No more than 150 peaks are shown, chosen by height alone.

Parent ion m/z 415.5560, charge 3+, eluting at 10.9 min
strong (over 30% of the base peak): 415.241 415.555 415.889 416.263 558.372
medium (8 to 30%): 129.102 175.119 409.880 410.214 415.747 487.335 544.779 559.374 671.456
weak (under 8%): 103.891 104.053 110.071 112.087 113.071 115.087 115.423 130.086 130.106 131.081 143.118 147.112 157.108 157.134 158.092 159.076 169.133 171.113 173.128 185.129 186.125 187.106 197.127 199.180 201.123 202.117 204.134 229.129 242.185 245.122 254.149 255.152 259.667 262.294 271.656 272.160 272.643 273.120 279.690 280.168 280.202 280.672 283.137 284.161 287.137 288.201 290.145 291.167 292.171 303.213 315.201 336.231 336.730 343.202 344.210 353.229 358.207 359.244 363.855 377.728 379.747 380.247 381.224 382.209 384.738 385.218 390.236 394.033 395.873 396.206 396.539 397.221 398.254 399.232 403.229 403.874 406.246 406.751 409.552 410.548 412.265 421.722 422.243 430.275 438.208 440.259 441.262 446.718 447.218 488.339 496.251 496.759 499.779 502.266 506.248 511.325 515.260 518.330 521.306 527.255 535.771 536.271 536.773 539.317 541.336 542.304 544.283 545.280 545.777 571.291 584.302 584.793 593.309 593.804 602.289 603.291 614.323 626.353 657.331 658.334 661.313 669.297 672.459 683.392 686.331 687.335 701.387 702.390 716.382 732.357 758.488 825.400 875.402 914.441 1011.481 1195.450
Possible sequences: {"RPVSMDRLDR": 0.99}
Chemical formula: C50H89N19O16S | Calculated mass: 1243.6455 Da | Explained intensity: 42% | Backbone bonds with an ion: 9 of 9 | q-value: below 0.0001 | From protein: Transcriptional repressor NrdR (nrdR, B2UQD6) | Location: 77-86 | Protein's organism: Akkermansia muciniphila
Peaks accounted for: 175.119 (y(1) +R), 290.145 (y(2) +D), 403.229 (y(3) +L), 202.117 (y(3)^2+), 280.168 (y(4)^2+ +R), 446.718 (y(7)^2+ +SMD), 496.251 (y(8)^2+ +V), 544.779 (y(9)^2+ +P), 353.229 (b(3) +RPV), 440.259 (b(4) +S), 571.291 (b(5) +M), 686.331 (b(6) +D), 421.722 (b(7)^2+ +R), 535.771 (b(9)^2+ +LD), 157.108 (y(1)-18), 158.092 (y(1)-17), 273.120 (y(2)-17), 385.218 (y(3)-18), 542.304 (y(4)-17), 271.656 (y(4)-17^2+), 657.331 (y(5)-17), 875.402 (y(7)-17), 438.208 (y(7)-17^2+), 422.243 (b(4)-18), 669.297 (b(6)-17), 825.400 (b(7)-17), 527.255 (b(9)-17^2+), 412.265 (a(4)), 658.334 (a(6)), 409.552 (p-18^3+), 409.880 (p-17^3+), 415.555 (p^3+), 284.161 (int. PVS), 104.053 (imm(M)), 112.087 (imm(R-17)), 280.672 (y(4)^2+ isotope), 410.214 (p-17^3+ isotope), 410.548 (p-17^3+ 2nd isotope), 415.889 (p^3+ isotope), 441.262 (b(4) isotope), 447.218 (y(7)^2+ isotope), 536.271 (b(9)^2+ isotope), 536.773 (b(9)^2+ 2nd isotope), 545.280 (y(9)^2+ isotope), 545.777 (y(9)^2+ 2nd isotope), 687.335 (b(6) isotope)
Apparently also in the isolation window: ASIAALRK (2+), giving 147.112 (y(1)), 159.076 (b(2)), 272.160 (b(3)), 303.213 (y(2)), 487.335 (y(4)), 558.372 (y(5)), 671.456 (y(6)), 758.488 (y(7))

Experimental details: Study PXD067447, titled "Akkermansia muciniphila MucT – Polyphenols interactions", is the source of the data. The sample was sourced from Akkermansia muciniphila ATCC BAA-835. Conditions of this sample: strain: MucT (ATCC BAA-835); material: cells; medium: basal medium; treatment: vehicle control; time: 21 h. Protease for the digest: trypsin. Acquired on Orbitrap Exploris 480 with HCD.